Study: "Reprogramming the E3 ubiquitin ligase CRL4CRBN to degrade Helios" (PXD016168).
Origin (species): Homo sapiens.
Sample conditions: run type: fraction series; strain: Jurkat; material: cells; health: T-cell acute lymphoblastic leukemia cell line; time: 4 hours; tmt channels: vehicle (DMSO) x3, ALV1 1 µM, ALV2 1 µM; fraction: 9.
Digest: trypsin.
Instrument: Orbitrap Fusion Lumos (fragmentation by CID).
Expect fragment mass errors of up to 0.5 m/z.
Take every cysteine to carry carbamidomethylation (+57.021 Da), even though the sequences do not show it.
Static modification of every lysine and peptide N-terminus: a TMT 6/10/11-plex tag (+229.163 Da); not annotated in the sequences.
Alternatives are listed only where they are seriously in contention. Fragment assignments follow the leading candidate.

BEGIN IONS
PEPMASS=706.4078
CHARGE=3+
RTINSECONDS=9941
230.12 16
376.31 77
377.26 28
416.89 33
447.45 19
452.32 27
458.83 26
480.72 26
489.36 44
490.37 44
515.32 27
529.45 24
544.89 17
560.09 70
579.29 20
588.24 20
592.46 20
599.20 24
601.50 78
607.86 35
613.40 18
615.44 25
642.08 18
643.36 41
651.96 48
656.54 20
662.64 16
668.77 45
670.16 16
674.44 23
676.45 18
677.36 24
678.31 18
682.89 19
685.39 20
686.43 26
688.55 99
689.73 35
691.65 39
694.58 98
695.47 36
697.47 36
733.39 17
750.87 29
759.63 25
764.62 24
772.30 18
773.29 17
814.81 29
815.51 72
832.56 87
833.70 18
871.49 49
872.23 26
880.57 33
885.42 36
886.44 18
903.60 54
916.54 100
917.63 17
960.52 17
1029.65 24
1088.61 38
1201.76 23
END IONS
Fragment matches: no assignments
Call: unidentified
Precursor neutral mass: 2116.202 Da